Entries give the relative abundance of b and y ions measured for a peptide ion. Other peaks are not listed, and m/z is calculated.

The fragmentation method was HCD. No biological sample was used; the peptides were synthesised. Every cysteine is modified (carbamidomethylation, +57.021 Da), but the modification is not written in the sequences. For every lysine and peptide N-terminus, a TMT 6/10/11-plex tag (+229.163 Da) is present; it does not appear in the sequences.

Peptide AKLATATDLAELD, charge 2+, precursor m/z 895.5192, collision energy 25
134.045,2 y1;247.129,4 y2;376.171,2 y3;507.839,2 b6^2
558.363,3 b7^2;615.877,33 b8^2;672.419,27 b9^2;707.937,41 b10^2
771.549,1 b3;772.458,100 b11^2;829.000,35 b12^2;842.586,2 b4
943.634,1 b5;1014.671,2 b6;1115.719,1 b7;1230.746,1 b8
1414.867,1 b10

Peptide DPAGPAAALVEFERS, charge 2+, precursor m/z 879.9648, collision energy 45
262.151,19 y2;345.197,100 b1;391.194,4 y3;442.250,11 b2
513.287,13 b3;538.262,14 y4;570.308,30 b4;738.398,19 b6
766.373,4 y6;809.435,16 b7;879.457,5 y7;880.473,16 b8
950.494,3 y8;993.557,4 b9;1021.531,5 y9;1092.568,3 y10
1189.621,3 y11;1246.643,4 y12;1414.733,14 y14

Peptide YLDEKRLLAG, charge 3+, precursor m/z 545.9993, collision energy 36
147.076,8 y2;260.160,2 y3;393.234,11 b1;443.805,40 y6^2
506.318,10 b2;508.327,100 y7^2;529.346,2 y5;554.326,11 b5^2
565.840,5 y8^2;621.345,60 b3;632.377,2 b6^2;750.387,12 b4